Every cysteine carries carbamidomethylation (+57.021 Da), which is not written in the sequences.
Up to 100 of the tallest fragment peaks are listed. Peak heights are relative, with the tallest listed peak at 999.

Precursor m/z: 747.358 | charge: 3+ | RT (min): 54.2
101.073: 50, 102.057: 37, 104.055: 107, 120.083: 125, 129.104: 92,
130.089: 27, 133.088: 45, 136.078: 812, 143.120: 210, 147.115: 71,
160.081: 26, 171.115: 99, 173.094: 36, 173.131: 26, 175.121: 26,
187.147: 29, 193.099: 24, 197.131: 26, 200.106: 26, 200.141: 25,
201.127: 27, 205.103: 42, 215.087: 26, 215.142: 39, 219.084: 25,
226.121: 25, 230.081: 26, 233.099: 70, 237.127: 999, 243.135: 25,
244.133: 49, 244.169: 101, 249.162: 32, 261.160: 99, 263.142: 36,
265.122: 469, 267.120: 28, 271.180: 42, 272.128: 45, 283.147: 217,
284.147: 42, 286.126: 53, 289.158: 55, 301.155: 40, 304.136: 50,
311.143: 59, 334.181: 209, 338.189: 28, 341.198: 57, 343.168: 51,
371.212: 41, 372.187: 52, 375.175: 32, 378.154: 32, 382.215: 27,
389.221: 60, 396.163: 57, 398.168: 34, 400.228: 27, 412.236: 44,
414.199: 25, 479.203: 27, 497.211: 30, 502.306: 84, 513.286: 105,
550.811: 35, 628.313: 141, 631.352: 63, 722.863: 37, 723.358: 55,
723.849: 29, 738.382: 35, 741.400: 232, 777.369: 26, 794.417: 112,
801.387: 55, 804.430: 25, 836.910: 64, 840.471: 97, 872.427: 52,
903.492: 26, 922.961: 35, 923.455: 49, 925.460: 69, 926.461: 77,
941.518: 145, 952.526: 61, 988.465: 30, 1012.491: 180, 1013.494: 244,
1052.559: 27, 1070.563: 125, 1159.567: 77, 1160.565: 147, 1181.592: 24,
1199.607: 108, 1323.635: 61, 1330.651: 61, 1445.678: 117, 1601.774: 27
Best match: TYMTAAGVDMEETVLDTAGHK (99%)
Mods: none
Chemical formula: C94H150N24O35S2
Calculated monoisotopic mass: 2239.0137 Da
Explained intensity: 58%
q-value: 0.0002
Protein match: 5-dehydro-2-deoxygluconokinase (iolC, A0A1D2KH85)
Residues: 77-97
Protein's organism: Brochothrix thermosphacta
Observed mass: 2239.052 Da
Fragment matches: Imm-E (102.057); Imm-M (104.055); y1-18 (129.104); y1-17 (130.089); Imm-Y (136.078); y1 (147.115); int TA (173.094); int TV-28 (173.131); int AAG (200.106); int TV (201.127); int MT-28 (205.103); int MT-18 (215.087); int TAA-18 (226.121); int MT (233.099); a2 (237.127); int TAA (244.133); b2 (265.122); int GVD (272.128); int MTA-18 (286.126); int TAAG (301.155); int MTA (304.136); y3 (341.198); int AGVD (343.168); int MTAA (375.175); b3-18 (378.154); b3 (396.163); y4 (412.236); b4-18 (479.203); b4 (497.211); y5 (513.286); y6 (628.313); y7 (741.400); b8-18 (777.369); y15^2 (801.387); y16^2 (836.910); y8 (840.471); y17^2 (872.427); y9 (941.518); y19^2 (988.465); y10-18 (1052.559); y10 (1070.563); y11-18 (1181.592); y11 (1199.607); y12 (1330.651); y13 (1445.678); y15 (1601.774)

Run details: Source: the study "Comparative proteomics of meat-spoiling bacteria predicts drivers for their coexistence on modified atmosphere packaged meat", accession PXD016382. Sample conditions: material: bacterial cells; medium: meat simulation medium; time: exponential growth phase. Proteins were proteolysed with trypsin. The mass spectrometer used was Q Exactive HF-X, with HCD as the fragmentation method.